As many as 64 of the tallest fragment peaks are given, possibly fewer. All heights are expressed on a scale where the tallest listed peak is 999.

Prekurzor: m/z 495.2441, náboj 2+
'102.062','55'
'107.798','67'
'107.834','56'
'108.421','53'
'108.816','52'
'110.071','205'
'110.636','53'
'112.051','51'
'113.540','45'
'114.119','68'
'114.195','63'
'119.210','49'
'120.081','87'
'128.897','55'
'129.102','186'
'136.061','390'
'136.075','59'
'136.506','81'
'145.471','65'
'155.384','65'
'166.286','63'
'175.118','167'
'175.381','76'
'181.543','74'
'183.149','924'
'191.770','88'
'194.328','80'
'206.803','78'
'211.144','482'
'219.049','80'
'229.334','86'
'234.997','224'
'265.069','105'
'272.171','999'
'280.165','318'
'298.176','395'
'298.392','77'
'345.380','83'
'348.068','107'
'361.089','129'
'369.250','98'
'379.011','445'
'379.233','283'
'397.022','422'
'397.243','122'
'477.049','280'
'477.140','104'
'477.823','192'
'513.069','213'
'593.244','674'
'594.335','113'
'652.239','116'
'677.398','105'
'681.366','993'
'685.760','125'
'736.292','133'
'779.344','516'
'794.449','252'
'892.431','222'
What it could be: {"PLSVPGS(+79.97)PR": "99%"}
Molecular formula: C40H69N12O15P
Precursor error: -0.7 ppm
Intensity explained: 55%
Measured neutral mass: 988.474 Da
Stretches of unproven order: P5-S7
Assignments:
175.12 y1
272.17 y2
593.24 y5
779.34 y7
892.43 y8
211.14 b2
298.18 b3
397.24 b4
594.34 y6-H3PO4
681.37 y7-H3PO4
794.45 y8-H3PO4
280.17 b3-H2O
379.23 b4-H2O
183.15 a2
369.25 a4

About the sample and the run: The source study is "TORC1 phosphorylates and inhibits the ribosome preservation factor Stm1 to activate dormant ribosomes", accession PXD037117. Species listed for the study: Saccharomyces cerevisiae and Homo sapiens. Acquisition instrument: Orbitrap Fusion Lumos.